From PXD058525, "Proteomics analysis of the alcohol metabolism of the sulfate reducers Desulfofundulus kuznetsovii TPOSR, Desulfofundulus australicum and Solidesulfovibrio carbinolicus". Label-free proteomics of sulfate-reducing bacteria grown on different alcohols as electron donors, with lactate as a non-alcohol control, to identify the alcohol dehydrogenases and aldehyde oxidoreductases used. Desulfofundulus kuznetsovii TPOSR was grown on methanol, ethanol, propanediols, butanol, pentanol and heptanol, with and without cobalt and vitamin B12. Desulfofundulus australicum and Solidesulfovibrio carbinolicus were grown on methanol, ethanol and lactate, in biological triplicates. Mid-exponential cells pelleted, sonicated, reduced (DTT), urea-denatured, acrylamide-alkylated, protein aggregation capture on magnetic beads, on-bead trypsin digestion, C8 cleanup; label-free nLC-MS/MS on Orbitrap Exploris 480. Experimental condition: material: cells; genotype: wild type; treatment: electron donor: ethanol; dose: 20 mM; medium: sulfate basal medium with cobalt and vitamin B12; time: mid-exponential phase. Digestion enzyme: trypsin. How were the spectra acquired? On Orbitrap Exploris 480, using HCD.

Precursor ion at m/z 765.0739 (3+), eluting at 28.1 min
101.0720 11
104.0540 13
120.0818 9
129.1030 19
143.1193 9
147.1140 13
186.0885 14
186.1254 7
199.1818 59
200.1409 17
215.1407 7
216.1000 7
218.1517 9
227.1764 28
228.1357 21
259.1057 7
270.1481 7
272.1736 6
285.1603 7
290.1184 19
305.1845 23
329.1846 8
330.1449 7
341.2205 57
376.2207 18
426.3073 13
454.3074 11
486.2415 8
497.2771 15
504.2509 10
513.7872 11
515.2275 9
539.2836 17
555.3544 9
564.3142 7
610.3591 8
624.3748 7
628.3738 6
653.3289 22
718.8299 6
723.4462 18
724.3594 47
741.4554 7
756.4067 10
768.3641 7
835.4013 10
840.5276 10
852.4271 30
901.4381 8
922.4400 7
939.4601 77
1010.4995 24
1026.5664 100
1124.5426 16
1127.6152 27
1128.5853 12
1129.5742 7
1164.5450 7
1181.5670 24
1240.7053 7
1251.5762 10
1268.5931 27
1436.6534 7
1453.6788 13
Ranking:
#1 IINITSVVGQSGNASQANYASAK [strong, 90%]
Molecular formula: C97H161N29O35
Calculated mass: 2292.1710 Da
Explained intensity: 66%
Backbone bonds with an ion: 18 of 22
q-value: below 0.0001
Precursor neutral mass: 2292.200 Da
Stretches of unproven order: S6-V7, G9-Q10, Q16-A17
Fragment matches: 939.46 (y9), 199.18 (a2), 341.22 (b3), 852.43 (y8), 227.18 (b2), 1268.59 (y13), 1181.57 (y12), 1010.50 (y10), 305.18 (y3), 653.33 (y6), 228.14 (IN internal), 129.10 (y1-H2O), 723.45 (b7-H2O), 376.22 (y4), 200.14 (y2-H2O), 539.28 (y5), 1124.54 (y11), 186.09 (GQ internal), 1453.68 (y15), 147.11 (y1), 454.31 (b4), 101.07 (Imm-Q), 1251.58 (y13-NH3), 835.40 (y8-NH3), 840.53 (b8), 218.15 (y2), 555.35 (b5), 329.18 (NIT internal), 270.15 (y5++), 624.37 (b6-H2O), 216.10 (QS internal), 768.36 (y16-NH3++), 259.11 (SGN internal), 1164.55 (y12-NH3), 285.16 (VGQ internal), 215.14 (IT internal), 741.46 (b7), 1436.65 (y15-NH3), 922.44 (y9-NH3), 330.14 (GQSG internal), 718.83 (y15-NH3++)